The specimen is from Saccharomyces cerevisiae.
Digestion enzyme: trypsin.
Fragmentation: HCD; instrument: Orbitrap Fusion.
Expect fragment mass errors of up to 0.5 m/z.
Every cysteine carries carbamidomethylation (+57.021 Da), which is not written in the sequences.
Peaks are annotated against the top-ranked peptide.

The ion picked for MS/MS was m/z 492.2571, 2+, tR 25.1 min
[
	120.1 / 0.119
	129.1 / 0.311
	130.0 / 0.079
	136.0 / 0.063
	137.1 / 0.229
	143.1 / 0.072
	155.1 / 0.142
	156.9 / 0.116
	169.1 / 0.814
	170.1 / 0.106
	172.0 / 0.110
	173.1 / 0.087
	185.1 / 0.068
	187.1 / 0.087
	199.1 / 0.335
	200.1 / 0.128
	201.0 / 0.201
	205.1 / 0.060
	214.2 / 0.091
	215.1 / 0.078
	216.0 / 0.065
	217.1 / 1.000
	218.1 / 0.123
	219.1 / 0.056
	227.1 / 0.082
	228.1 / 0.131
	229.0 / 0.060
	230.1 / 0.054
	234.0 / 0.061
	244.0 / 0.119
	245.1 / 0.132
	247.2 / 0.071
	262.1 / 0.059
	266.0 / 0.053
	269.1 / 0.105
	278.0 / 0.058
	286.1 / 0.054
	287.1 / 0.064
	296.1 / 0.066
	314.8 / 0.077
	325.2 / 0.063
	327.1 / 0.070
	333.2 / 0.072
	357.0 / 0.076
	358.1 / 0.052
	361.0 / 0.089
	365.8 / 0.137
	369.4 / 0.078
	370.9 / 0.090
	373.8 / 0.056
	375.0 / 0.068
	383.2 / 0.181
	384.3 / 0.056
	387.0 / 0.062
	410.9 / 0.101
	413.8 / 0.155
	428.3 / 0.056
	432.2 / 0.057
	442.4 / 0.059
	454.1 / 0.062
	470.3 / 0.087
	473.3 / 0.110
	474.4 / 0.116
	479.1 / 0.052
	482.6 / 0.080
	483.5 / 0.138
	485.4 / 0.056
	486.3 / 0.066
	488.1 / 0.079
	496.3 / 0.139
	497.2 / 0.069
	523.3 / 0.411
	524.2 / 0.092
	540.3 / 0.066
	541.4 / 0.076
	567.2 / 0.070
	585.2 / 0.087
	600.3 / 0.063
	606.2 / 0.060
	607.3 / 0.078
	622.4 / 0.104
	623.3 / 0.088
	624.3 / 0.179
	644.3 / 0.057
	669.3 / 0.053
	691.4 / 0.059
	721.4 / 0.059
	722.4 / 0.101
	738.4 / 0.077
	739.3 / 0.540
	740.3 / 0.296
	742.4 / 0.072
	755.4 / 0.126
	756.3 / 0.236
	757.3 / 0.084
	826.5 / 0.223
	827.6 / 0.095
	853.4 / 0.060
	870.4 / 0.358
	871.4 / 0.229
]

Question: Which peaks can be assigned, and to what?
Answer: 155.1 is y1 | 269.1 is y2 | 383.2 is y3 | 496.3 is y4 | 624.3 is y5 | 739.3 is y6 | 870.4 is y7 | 245.1 is b2 | 488.1 is b4 | 137.1 is y1-H2O | 607.3 is y5-NH3 | 721.4 is y6-H2O | 853.4 is y7-NH3 | 227.1 is b2-H2O | 217.1 is a2 | 483.5 is p-H2O^2 | 384.3 is y3 isotope | 740.3 is y6 isotope | 871.4 is y7 isotope

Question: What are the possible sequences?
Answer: IMDQLNNK[+8.0142], probability 99%

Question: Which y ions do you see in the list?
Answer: y1, y2, y3, y4, y5, y6 and y7.

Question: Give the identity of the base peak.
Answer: What appears at m/z 217.1 is a2, namely the first 2 residues (IM), charge 1+, minus CO.

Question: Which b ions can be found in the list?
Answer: b2 and b4.